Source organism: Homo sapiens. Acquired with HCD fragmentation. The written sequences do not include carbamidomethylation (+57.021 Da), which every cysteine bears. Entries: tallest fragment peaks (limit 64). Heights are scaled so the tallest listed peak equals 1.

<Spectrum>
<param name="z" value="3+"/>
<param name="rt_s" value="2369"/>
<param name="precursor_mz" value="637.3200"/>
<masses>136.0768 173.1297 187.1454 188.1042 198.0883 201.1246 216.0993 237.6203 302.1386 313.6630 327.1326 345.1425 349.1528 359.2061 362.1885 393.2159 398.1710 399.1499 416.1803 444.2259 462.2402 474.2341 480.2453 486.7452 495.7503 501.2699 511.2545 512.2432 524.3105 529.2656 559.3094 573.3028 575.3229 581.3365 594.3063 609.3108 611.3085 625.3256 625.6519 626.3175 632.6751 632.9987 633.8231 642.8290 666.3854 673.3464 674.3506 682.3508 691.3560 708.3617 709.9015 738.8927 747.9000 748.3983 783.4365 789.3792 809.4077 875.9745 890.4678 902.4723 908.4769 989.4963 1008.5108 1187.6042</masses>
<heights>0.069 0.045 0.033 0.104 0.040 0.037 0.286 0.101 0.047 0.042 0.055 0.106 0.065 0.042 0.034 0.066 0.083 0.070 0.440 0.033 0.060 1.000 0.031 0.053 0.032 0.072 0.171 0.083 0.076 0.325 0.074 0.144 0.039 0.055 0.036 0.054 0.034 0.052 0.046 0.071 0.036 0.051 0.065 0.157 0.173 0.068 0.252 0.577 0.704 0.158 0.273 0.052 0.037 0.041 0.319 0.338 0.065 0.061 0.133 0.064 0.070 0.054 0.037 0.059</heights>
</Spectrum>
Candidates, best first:
1. NTEALPPPTSLDTVPSRD (confidence 0.90)
Calculated monoisotopic mass: 1908.9429 Da | Intensity explained: 72% | Protein's organism: Homo sapiens | Observed mass: 1908.938 Da | Residues the ladder does not order: N1-T2, P8-T9, P15-D18
Peak labels: y4 at 474.2341, y4^2 at 237.6203, y5 at 573.3028, y6 at 674.3506, y7 at 789.3792, y8 at 902.4723, y9 at 989.4963, y11 at 1187.6042, y11^2 at 594.3063, y12^2 at 642.8290, y13^2 at 691.3560, y14^2 at 747.9000, b2 at 216.0993, b3 at 345.1425, b4 at 416.1803, b5 at 529.2656, b6 at 626.3175, b10 at 1008.5108, y12-H2O^2 at 633.8231, y13-H2O^2 at 682.3508, y14-H2O^2 at 738.8927, b2-H2O at 198.0883, b3-H2O at 327.1326, b4-H2O at 398.1710, b4-NH3 at 399.1499, b5-H2O at 511.2545, b5-NH3 at 512.2432, a2 at 188.1042, a5 at 501.2699, int. SL-CO at 173.1297, int. SL at 201.1246, int. TEA at 302.1386, int. PPPT at 393.2159, int. PPPTS at 480.2453, int. PPTSLD at 611.3085, y14^2 13C at 748.3983